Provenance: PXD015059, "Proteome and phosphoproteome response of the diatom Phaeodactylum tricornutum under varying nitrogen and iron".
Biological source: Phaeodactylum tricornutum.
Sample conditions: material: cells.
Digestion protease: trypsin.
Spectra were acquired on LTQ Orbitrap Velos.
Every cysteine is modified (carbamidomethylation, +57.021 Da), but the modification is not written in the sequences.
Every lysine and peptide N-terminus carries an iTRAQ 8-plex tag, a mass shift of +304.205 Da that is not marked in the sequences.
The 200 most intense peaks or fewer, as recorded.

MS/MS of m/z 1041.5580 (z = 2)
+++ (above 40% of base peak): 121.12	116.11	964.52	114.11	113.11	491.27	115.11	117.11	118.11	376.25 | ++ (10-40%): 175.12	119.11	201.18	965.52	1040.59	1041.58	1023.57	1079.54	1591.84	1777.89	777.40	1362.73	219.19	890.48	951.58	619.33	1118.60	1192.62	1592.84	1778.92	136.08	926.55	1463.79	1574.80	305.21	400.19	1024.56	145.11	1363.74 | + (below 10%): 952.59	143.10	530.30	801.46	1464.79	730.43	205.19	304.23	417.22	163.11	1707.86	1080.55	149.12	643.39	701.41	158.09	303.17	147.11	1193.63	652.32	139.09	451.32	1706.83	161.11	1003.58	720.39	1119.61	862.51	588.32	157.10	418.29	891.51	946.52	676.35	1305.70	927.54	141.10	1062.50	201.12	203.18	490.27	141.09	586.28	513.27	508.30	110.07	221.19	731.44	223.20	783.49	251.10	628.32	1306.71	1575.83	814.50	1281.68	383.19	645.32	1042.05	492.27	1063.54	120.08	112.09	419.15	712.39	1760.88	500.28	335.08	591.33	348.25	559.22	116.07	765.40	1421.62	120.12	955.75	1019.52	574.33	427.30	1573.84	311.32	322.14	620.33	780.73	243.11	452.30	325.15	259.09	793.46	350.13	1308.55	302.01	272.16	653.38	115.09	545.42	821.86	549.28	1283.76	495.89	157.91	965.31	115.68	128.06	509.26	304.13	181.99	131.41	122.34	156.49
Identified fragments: Imm-R-NH3 at 112.09, reporter ion at 113.11, reporter ion at 114.11, reporter ion at 115.11, reporter ion at 116.11, reporter ion at 117.11, reporter ion at 118.11, reporter ion at 119.11, reporter ion at 120.12, reporter ion at 121.12, Imm-Y at 136.08, y1-NH3 at 158.09, y1 at 175.12, int SL at 201.12, int NGA at 243.11, y3 at 303.17, int YAS-H2O at 304.13, int YAS at 322.14, a1 at 348.25, int DYA at 350.13, b1 at 376.25, y4-NH3 at 400.19, y4 at 417.22, b2 at 491.27, b2 iso1 at 492.27, y5-NH3 at 513.27, y5 at 530.30, a3 at 591.33, b3 at 619.33, y6 at 643.39, b4 at 720.39, y7 at 730.43, b5 at 777.40, y8 at 801.46, b6 at 890.48, y9-H2O at 946.52, y9 at 964.52, y9 iso1 at 965.52, b7 at 1003.58, y10-NH3 at 1062.50, y10 at 1079.54, y10 iso1 at 1080.55, b8 at 1118.60, b8 iso1 at 1119.61, y11 at 1192.62, y11 iso1 at 1193.63, b9 at 1281.68, y12 at 1305.70, y12 iso1 at 1306.71, y13 at 1362.73, y13 iso1 at 1363.74, y14 at 1463.79, y14 iso1 at 1464.79, y15-H2O at 1573.84, y15-NH3 at 1574.80, y15 at 1591.84, y15 iso1 at 1592.84
Possible sequences:
#1 ADQTGLIDYASLLNGAR 99%
Mods: only the fixed ones; Molecular formula: C83[13C]7H148N25[15N]O30; Bond coverage: 15 of 16; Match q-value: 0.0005; From protein: SUN domain-containing protein (PHATR_46912, B5Y466); Location: 507-523; Taxon: Phaeodactylum tricornutum; Precursor neutral mass: 2081.101 Da; Order not shown by the fragments: G15-A16